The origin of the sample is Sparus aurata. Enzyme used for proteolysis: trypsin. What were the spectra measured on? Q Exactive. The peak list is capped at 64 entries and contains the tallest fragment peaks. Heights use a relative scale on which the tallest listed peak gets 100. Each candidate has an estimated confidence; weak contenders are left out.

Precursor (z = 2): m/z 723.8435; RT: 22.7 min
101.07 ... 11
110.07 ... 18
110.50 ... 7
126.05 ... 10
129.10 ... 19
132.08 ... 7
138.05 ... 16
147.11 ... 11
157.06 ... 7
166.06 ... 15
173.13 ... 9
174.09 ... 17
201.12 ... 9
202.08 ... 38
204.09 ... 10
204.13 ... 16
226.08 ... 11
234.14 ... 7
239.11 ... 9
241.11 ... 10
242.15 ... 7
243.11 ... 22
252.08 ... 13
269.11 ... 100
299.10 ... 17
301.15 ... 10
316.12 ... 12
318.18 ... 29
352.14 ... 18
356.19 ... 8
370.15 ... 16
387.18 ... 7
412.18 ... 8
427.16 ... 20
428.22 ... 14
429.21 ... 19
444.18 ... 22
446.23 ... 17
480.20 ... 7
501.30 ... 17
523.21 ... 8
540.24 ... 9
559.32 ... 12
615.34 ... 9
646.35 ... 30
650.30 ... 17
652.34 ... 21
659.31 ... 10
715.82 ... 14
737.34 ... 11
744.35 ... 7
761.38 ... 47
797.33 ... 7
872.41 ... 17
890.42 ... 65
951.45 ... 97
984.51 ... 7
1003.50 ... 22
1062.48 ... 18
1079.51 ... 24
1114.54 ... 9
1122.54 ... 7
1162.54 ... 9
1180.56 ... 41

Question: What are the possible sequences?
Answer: {"NSNQLEN[Deamidated]SIQNGK": 0.99}

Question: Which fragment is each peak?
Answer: 147.11 y1; 204.13 y2; 318.18 y3; 446.23 y4; 559.32 y5; 646.35 y6; 761.38 y7; 890.42 y8; 1003.50 y9; 202.08 b2; 316.12 b3; 444.18 b4; 129.10 y1-H2O; 301.15 y3-NH3; 428.22 y4-H2O; 429.21 y4-NH3; 744.35 y7-NH3; 872.41 y8-H2O; 1114.54 y10-NH3; 299.10 b3-NH3; 427.16 b4-NH3; 540.24 b5-NH3; 174.09 a2; 356.19 NQL internal; 101.07 imm Q

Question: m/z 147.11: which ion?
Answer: m/z 147.11 is due to y1, that is, the last residue (K), charge 1+.

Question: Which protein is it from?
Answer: Periplakin (PPL, A0A671V0I1), residues 613 to 625.

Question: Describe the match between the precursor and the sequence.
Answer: The m/z calculates to 723.8446, so the error is -1.5 ppm.

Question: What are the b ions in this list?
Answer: b2, b3 and b4.